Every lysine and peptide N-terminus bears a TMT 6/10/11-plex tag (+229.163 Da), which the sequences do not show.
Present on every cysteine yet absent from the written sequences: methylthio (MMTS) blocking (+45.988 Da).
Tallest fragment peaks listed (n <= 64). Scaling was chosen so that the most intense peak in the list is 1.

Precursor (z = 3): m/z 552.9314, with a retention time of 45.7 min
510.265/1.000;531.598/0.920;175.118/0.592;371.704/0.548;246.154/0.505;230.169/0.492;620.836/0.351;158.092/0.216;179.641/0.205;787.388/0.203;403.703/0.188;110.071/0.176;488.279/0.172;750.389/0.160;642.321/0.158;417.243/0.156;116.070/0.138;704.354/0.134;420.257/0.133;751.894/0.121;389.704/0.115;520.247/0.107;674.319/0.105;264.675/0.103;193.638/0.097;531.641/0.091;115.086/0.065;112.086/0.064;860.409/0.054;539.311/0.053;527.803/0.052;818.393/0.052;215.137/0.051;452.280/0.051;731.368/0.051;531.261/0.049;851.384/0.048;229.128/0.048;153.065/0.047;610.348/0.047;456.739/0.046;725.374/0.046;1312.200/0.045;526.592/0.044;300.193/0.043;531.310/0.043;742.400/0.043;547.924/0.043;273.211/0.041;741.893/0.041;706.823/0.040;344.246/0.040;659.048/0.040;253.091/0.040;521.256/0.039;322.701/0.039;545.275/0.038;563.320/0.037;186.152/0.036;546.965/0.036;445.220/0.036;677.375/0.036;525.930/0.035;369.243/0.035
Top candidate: RM[+15.9949]SADM[+15.9949]SEIEAR [99%]
Elemental formula: C62[13C]4H114N19[15N]O25S2; Calculated mass: 1655.7810 Da; Error: -5.2 ppm; Intensity explained: 42%; Cleavages seen: 6 of 11; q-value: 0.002
Fragment matches: precursor-64^3 (531.598), y1 (175.118), y2 (246.154), intact tag (230.169), y1-17 (158.092), y7-64 (787.388), b5^2 (403.703), y4 (488.279), y6 (704.354), b1^2 (193.638), immonium R-17 (112.086), y7 (851.384), y2-17 (229.128), b5-64 (742.400)

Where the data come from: Organisms in this study: Mus musculus and Rattus norvegicus. Proteins were cut into peptides with trypsin. Instrument | Q Exactive HF.